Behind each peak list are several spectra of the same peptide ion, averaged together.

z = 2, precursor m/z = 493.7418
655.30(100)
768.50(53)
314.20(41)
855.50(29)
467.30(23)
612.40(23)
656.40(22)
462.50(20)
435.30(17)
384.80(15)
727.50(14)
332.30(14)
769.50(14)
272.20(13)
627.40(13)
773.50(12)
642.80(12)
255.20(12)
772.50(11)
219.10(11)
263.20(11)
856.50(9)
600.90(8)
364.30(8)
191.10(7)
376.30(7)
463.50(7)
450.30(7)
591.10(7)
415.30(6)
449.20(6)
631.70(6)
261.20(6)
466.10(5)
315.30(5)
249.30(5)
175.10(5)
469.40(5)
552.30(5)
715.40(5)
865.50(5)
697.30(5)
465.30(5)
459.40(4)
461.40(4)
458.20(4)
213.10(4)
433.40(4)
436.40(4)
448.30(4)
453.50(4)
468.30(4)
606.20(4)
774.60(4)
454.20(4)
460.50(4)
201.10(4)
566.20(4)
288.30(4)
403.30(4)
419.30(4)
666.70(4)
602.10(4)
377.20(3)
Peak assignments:
y(1)	175.10
y(2)	272.20
y(3)	435.30
y(5)	655.30
y(6)	768.50
y(6)^2	384.80
y(7)	855.50
b(2)	219.10
b(3)	332.30
b(5)	552.30
b(6)	715.40
y(2)-NH3	255.20
b(2)-H2O	201.10
b(3)-H2O	314.20
b(6)-H2O	697.30
a(2)	191.10
a(4)	467.30
y(3) isotope	436.40
y(5) isotope	656.40
y(6) isotope	769.50
y(7) isotope	856.50
Suggested sequence: MSLYGYPR 0.99
Modifications: none; Elemental formula: C45H67N11O12S; Monoisotopic mass: 985.4691 Da; Bonds covered: 6 of 7

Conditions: The sample was obtained from Escherichia coli. The spectra were recorded with CID fragmentation. Fragments were measured at unit resolution, so match them within 0.5 m/z.